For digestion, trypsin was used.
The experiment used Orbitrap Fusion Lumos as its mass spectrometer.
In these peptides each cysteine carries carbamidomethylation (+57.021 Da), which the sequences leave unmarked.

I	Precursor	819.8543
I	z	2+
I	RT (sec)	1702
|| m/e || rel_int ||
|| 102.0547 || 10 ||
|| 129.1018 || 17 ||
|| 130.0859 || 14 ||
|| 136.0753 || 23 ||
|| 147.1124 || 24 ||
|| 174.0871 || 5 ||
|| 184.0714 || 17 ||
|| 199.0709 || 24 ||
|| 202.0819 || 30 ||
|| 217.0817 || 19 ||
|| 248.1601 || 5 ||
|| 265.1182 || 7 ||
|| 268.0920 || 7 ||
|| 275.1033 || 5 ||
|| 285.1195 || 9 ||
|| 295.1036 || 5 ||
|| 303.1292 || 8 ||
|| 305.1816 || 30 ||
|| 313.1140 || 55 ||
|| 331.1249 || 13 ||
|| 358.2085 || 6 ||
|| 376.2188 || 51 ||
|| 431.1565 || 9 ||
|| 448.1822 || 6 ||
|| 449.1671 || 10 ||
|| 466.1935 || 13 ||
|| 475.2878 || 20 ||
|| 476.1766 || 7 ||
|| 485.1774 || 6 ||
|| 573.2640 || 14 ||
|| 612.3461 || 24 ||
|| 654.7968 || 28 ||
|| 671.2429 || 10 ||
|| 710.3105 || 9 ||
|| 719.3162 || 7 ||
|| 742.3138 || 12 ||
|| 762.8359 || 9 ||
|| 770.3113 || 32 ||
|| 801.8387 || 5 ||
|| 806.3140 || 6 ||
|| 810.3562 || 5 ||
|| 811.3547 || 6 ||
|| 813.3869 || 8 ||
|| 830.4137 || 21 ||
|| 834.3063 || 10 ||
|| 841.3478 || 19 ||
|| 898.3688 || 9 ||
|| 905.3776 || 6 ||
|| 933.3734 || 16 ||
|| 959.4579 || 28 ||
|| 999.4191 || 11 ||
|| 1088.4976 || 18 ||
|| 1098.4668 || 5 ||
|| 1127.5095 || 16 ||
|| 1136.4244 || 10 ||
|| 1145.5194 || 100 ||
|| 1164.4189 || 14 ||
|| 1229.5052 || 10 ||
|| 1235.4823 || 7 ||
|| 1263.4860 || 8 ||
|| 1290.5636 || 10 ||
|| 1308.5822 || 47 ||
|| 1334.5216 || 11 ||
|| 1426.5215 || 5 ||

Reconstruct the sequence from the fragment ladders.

Precursor m/z 819.8543 at 2+ works out to 1637.694 Da neutral mass.

Stepping through the y ions from the C-terminus, beginning from water plus a proton (19.018):
y1 147.1124: +128.0946 = K
y2 248.1601: +101.0477 = T
y3 305.1816: +57.0215 = G
y4 376.2188: +71.0372 = A
y5 475.2878: +99.0690 = V
y6 612.3461: +137.0583 = H
y 830.4137: +218.0676 = a mass that would fit A + M(+15.99), or M + S
y 959.4579: +129.0442 = E
y 1088.4976: +129.0397 = E
y 1145.5194: +57.0218 = G
y 1308.5822: +163.0628 = Y
Last y ion to MH+: 330.12 = a gap that this step does not resolve

The b-ion series, read from the N-terminus, with a start of 1.007 (one proton):
b 202.0819: +201.0746 = a mass that would fit N + S
b 331.1249: +129.0430 = E
b 1164.4189: +833.2940 = a gap that this step does not resolve
b 1263.4860: +99.0671 = V
b 1334.5216: +71.0356 = A
End of the b ladder to MH+ - H2O: 286.17 = a gap that this step does not resolve

Sequence with mass gaps: [201.0746]EYGEE[218.0676]HVAGTK.

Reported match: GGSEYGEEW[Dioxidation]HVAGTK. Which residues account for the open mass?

201.0746: GGS, 201.075 by calculation
218.0676: W[Dioxidation], 218.069 by calculation
Peptide mass: 1637.696 Da (calculated).

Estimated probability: 90%
Fragment ions:
immonium E	102.0547
y1-H2O+	129.1018
y1-NH3+	130.0859
immonium Y	136.0753
y1+	147.1124
a3+	174.0871
b3-H2O+	184.0714
internal-SE-H2O	199.0709
b3+	202.0819
internal-SE	217.0817
y2+	248.1601
a4+	303.1292
y3+	305.1816
b4-H2O+	313.1140
b4+	331.1249
y4-H2O+	358.2085
y4+	376.2188
y5+	475.2878
b5-H2O+	476.1766
internal-EW[Dioxidation]H	485.1774
y10++	573.2640
y6+	612.3461
y11++	654.7968
y12-H2O++	710.3105
y12++	719.3162
y13++	762.8359
y7-NH3+	813.3869
y7+	830.4137
y8+	959.4579
y9+	1088.4976
y10-H2O+	1127.5095
a10+	1136.4244
y10+	1145.5194
b10+	1164.4189
b11+	1263.4860
y11-H2O+	1290.5636
y11+	1308.5822
b12+	1334.5216